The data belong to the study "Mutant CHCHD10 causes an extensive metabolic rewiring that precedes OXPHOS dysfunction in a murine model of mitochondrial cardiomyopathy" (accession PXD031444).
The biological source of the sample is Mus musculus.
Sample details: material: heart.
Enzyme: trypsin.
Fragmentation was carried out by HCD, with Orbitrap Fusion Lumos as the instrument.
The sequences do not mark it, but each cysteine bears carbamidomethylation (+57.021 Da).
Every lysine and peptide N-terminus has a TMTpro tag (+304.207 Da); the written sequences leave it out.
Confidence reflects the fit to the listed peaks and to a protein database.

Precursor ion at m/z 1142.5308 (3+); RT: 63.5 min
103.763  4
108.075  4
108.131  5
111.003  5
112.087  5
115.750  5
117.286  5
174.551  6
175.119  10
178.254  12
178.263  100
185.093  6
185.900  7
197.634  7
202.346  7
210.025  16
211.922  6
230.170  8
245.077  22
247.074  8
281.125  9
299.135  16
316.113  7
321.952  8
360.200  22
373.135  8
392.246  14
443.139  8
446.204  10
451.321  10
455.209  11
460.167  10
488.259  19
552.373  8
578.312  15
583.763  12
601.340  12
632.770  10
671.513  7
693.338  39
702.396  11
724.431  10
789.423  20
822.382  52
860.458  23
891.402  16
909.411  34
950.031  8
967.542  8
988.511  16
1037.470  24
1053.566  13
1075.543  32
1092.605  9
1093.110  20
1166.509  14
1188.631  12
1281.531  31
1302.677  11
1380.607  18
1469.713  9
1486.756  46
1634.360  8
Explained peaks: imm R-NH3 (112.087), y1 (175.119), internal PS (185.093), internal ED (245.077), internal MD (247.074), internal PSN-H2O (281.125), internal PSN (299.135), internal DEA (316.113), y3 (360.200), internal QED (373.135), b1 (392.246), internal DESQ (460.167), y4 (488.259), b3 (578.312), y5 (601.340), b4 (693.338), y6 (702.396), y7 (789.423), b5 (822.382), y8 (860.458), b6-H2O (891.402), b6 (909.411), y9 (988.511), b7 (1037.470), y10 (1075.543), b8 (1166.509), y11 (1188.631), b9 (1281.531), y12 (1302.677), b10 (1380.607), y14 (1486.756)
Shortlist:
1. SGEDESQEDVLMDEAPSNLSQASTLQANR, 90%
Intensity explained: 61%
Bonds covered: 21 of 28
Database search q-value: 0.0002
Source protein: E3 ubiquitin-protein ligase HUWE1 (Huwe1, Q7TMY8)
Protein positions: 2372-2400
Protein's organism: Mus musculus
Neutral mass: 3424.571 Da
Residues whose order the peaks leave open: G2-E3, L11-A15, P16-S17, A27-N28